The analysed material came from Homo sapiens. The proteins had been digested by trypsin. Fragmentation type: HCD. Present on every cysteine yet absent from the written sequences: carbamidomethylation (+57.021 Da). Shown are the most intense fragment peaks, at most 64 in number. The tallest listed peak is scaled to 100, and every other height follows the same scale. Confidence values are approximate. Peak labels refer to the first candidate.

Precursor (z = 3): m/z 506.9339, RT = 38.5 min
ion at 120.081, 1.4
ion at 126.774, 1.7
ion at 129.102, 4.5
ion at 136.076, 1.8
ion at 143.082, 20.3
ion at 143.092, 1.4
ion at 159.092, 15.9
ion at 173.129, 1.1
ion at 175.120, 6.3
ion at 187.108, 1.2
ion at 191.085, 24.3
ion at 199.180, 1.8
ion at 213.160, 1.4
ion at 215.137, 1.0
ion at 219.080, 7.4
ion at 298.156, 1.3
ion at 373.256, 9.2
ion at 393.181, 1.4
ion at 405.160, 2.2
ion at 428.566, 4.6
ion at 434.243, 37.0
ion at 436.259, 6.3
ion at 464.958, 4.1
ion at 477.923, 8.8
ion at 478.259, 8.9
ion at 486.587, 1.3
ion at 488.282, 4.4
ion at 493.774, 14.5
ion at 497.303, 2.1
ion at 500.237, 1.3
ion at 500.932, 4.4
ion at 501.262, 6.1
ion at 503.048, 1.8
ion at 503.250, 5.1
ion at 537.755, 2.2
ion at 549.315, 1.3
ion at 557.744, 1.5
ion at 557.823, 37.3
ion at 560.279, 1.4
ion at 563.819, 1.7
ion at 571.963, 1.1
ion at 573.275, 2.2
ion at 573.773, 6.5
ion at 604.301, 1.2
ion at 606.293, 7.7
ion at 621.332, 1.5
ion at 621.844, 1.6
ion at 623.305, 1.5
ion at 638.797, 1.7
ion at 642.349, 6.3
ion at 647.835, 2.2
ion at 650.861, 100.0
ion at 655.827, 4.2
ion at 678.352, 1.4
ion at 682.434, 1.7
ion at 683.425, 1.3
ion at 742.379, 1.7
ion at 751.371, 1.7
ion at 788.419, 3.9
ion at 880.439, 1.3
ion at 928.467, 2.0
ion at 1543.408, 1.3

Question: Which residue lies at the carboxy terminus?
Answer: R, arginine.

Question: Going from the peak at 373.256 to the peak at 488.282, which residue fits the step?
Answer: With a residue mass of 115.027, aspartate (D) matches the gap of 115.026.

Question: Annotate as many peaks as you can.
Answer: 175.120 = y1, 373.256 = y3, 488.282 = y4, 436.259 = y7²⁺, 493.774 = y8²⁺, 557.823 = y9²⁺, 650.861 = y10²⁺, 434.243 = y10³⁺, 477.923 = y11³⁺, 219.080 = b2, 405.160 = b3, 573.773 = b9²⁺, 623.305 = b10²⁺, 642.349 = y10-NH3²⁺, 191.085 = a2, 500.932 = prec-H2O³⁺, 501.262 = prec-NH3³⁺, 159.092 = imm(W), 478.259 = y11³⁺ iso1

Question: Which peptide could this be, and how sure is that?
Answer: SMWKDRNLDVVR
Match confidence: 0.99
Could also be: n/a